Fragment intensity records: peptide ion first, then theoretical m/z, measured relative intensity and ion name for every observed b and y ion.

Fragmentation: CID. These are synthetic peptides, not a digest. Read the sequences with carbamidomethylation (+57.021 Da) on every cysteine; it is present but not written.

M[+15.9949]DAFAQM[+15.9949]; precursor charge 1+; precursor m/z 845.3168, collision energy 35
263.070 5 b2
294.112 22 y2
334.107 16 b3
365.149 32 y3
481.175 16 b4
512.217 37 y4
552.212 29 b5
583.254 23 y5
680.271 100 b6
698.281 2 y6

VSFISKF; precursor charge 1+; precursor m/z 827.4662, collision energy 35
294.181 21 y2
334.176 41 b3
381.213 61 y3
447.260 55 b4
494.297 21 y4
534.292 43 b5
641.366 31 y5
662.387 100 b6
728.398 11 y6

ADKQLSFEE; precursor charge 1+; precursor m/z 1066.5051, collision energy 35
424.171 1 y3
443.225 13 b4
556.309 23 b5
624.288 3 y5
643.341 17 b6
752.346 2 y6
790.409 60 b7
880.441 33 y7
919.452 100 b8
995.468 10 y8

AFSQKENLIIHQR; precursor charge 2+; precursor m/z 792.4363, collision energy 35
303.178 13 y2
440.236 87 y3
553.320 100 y4
562.298 20 b5
575.838 27 y9^2
639.867 27 y10^2
641.351 7 b11^2
666.405 80 y5
683.383 87 y11^2
691.341 20 b6
705.380 7 b12^2
756.918 33 y12^2
779.489 33 y6
805.384 13 b7
893.532 67 y7
918.468 33 b8
1022.574 100 y8
1031.552 47 b9
1144.636 47 b10
1150.669 27 y9
1281.695 40 b11
1365.760 7 y11
1409.754 13 b12

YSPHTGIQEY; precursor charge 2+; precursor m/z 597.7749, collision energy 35
182.081 12 y1
251.103 14 b2
293.635 33 b5^2
311.124 9 y2
439.182 10 y3
442.717 6 b8^2
472.727 30 y8^2
485.214 29 b4
507.238 100 b9^2
516.243 5 y9^2
552.266 3 y4
586.262 5 b5
609.288 2 y5
643.283 6 b6
710.336 9 y6
756.367 17 b7
847.394 2 y7
884.426 37 b8
944.447 36 y8
1013.469 23 b9
1031.479 3 y9

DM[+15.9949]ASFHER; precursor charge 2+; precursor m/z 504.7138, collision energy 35
175.119 25 y1
263.070 35 b2
294.648 1 y4^2
304.162 22 y2
334.107 16 b3
338.164 4 y5^2
353.137 7 b6^2
373.683 42 y6^2
417.658 5 b7^2
421.139 11 b4
441.220 37 y3
447.200 81 y7^2
568.207 5 b5
588.289 34 y4
675.321 67 y5
705.266 16 b6
746.358 100 y6
834.309 23 b7